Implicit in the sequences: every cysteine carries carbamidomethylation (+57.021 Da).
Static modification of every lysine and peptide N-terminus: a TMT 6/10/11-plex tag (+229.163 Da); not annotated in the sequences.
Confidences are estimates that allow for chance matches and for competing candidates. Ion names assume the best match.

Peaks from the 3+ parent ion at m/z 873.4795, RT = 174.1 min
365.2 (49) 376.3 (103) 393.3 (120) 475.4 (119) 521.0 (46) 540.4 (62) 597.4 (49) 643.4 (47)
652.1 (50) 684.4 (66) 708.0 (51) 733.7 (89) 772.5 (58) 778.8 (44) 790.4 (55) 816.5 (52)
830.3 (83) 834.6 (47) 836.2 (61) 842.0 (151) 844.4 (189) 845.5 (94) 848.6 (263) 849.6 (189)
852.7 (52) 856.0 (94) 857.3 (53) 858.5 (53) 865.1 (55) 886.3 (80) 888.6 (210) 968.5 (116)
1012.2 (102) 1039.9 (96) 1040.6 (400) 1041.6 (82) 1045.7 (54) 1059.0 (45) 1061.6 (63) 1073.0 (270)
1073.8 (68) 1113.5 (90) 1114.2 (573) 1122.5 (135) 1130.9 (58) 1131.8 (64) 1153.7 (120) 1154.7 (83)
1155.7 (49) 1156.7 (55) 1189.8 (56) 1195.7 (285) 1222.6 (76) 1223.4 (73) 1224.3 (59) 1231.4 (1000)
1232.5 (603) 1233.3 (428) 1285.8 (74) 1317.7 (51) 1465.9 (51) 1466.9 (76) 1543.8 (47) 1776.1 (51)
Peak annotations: 1073.0 b16^2, 848.6 y5, 844.4 b5, 1122.5 b17^2, 1153.7 b8, 393.3 b1, 475.4 y2, 376.3 y1, 1039.9 y16^2, 845.5 b5 13C, 733.7 y10^2, 1154.7 b8 13C, 886.3 b13^2, 1285.8 y9-17, 684.4 b4, 1061.6 y7, 540.4 b2, 1189.8 y8, 816.5 a5, 1465.9 y10, 652.1 y9^2, 365.2 a1, 597.4 b3
Rank 1: YFGSCPVIYIQGRPFEVK, probability 0.99
Intensity explained: 28%
Source protein: 3'-5' RNA helicase YTHDC2 (YTHDC2, Q9H6S0)
Location: 359-376
Protein's organism: Homo sapiens
Neutral mass: 2617.417 Da
Stretches of unproven order: P6-I8, G12-R13, P14-E16

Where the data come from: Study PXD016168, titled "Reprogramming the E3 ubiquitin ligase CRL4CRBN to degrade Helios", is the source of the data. organism=Homo sapiens. Recorded for this sample: run type: fraction series; strain: Jurkat; material: cells; health: T-cell acute lymphoblastic leukemia cell line; time: 4 hours; tmt channels: vehicle (DMSO) x3, ALV1 1 µM, ALV2 1 µM; fraction: 23. Protease: trypsin. Instrument: Orbitrap Fusion Lumos, CID. Fragments were measured at unit resolution, so match them within 0.5 m/z.